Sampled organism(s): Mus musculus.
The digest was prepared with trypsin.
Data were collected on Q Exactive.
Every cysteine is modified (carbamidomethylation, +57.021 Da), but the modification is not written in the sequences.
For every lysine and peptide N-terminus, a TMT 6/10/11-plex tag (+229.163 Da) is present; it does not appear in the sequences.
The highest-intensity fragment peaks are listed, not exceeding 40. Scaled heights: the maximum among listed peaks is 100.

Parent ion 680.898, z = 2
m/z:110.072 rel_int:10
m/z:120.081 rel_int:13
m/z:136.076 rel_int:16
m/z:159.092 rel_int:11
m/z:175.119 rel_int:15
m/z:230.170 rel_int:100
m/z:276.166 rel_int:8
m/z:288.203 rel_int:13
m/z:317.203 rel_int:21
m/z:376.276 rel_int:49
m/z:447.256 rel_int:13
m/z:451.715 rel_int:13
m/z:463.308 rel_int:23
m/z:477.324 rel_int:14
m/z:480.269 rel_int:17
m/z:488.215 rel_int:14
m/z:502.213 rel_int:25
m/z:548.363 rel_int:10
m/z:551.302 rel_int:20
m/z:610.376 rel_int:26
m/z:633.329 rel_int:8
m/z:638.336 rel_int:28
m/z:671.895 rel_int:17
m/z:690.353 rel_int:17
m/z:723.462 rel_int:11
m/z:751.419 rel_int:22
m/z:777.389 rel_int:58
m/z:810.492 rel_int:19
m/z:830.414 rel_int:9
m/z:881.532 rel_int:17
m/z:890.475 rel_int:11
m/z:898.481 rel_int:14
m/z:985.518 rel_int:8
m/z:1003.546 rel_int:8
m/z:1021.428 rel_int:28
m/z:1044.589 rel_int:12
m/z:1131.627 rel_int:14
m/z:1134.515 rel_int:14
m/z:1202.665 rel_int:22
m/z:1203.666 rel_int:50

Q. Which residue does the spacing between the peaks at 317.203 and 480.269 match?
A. They sit 163.066 apart, and that matches tyrosine (Y) (residue mass 163.063).

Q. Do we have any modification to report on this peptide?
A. No modifications to list.

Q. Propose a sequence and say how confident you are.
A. SYASLFSK
How sure: 99%
Also possible: nothing close

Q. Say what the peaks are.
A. 120.081 [imm. F]; 136.076 [imm. Y]; 230.170 [tag ion]; 317.203 [b(1)]; 376.276 [y(1)]; 463.308 [y(2)]; 480.269 [b(2)]; 551.302 [b(3)]; 610.376 [y(3)]; 638.336 [b(4)]; 671.895 [precursor-H2O^2+]; 723.462 [y(4)]; 751.419 [b(5)]; 810.492 [y(5)]; 881.532 [y(6)]; 898.481 [b(6)]; 985.518 [b(7)]; 1044.589 [y(7)]